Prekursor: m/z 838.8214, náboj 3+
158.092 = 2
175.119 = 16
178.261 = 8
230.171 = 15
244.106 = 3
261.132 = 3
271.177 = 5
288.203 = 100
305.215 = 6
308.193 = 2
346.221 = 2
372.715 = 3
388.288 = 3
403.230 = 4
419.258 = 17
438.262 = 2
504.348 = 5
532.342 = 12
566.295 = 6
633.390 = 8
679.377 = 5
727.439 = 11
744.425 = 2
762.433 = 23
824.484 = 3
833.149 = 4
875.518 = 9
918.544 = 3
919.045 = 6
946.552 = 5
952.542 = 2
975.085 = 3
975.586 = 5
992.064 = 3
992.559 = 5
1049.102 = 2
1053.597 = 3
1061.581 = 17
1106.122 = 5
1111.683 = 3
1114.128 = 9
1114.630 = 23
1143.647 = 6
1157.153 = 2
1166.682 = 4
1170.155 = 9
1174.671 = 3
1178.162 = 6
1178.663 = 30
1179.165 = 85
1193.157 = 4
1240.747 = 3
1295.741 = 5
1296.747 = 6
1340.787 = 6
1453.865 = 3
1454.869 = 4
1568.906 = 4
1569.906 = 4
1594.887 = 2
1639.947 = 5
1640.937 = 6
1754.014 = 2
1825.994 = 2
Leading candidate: (tmtpro)-NITEIADLTQK(tmtpro)IYDLR, very high, 99%
Elemental formula: C100[13C]14H190N24[15N]4O34
Precursor error: +2.9 ppm
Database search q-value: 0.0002
Protein match: Troponin I, cardiac muscle (Tnni3, P48787)
Protein positions: 122-137
Taxon: Mus musculus
Observed mass: 2513.442 Da
Peaks accounted for:
158.092 = 2 = y1-NH3
175.119 = 16 = y1
178.261 = 8 = unassigned
230.171 = 15 = unassigned
244.106 = 3 = unassigned
261.132 = 3 = unassigned
271.177 = 5 = y2-NH3
288.203 = 100 = y2
305.215 = 6 = intact tag
308.193 = 2 = unassigned
346.221 = 2 = unassigned
372.715 = 3 = unassigned
388.288 = 3 = unassigned
403.230 = 4 = y3
419.258 = 17 = b1
438.262 = 2 = unassigned
504.348 = 5 = a2
532.342 = 12 = b2
566.295 = 6 = y4
633.390 = 8 = b3
679.377 = 5 = y5
727.439 = 11 = y9(2+)
744.425 = 2 = b4-H2O
762.433 = 23 = b4
824.484 = 3 = int. K(tmtpro)IYD
833.149 = 4 = parent-NH3(3+)
875.518 = 9 = b5
918.544 = 3 = b11(2+)
919.045 = 6 = b11(2+) isotope
946.552 = 5 = b6
952.542 = 2 = unassigned
975.085 = 3 = b12(2+)
975.586 = 5 = b12(2+) isotope
992.064 = 3 = y14(2+)
992.559 = 5 = y14(2+) isotope
1049.102 = 2 = unassigned
1053.597 = 3 = unassigned
1061.581 = 17 = b7
1106.122 = 5 = unassigned
1111.683 = 3 = y6
1114.128 = 9 = b14(2+)
1114.630 = 23 = b14(2+) isotope
1143.647 = 6 = unassigned
1157.153 = 2 = unassigned
1166.682 = 4 = unassigned
1170.155 = 9 = unassigned
1174.671 = 3 = b8
1178.162 = 6 = unassigned
1178.663 = 30 = unassigned
1179.165 = 85 = unassigned
1193.157 = 4 = unassigned
1240.747 = 3 = unassigned
1295.741 = 5 = unassigned
1296.747 = 6 = unassigned
1340.787 = 6 = y8
1453.865 = 3 = y9
1454.869 = 4 = y9 isotope
1568.906 = 4 = y10
1569.906 = 4 = y10 isotope
1594.887 = 2 = unassigned
1639.947 = 5 = y11
1640.937 = 6 = y11 isotope
1754.014 = 2 = unassigned
1825.994 = 2 = unassigned

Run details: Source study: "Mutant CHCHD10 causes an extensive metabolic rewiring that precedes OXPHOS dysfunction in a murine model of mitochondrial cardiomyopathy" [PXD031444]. Sample source (organism): Mus musculus. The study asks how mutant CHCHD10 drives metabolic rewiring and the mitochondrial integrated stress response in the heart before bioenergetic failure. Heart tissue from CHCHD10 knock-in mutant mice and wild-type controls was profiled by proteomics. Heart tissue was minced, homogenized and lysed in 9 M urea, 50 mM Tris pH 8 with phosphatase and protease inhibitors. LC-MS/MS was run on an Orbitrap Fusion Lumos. Proteolysis: trypsin. Precursors were fragmented using HCD; instrument: Orbitrap Fusion Lumos.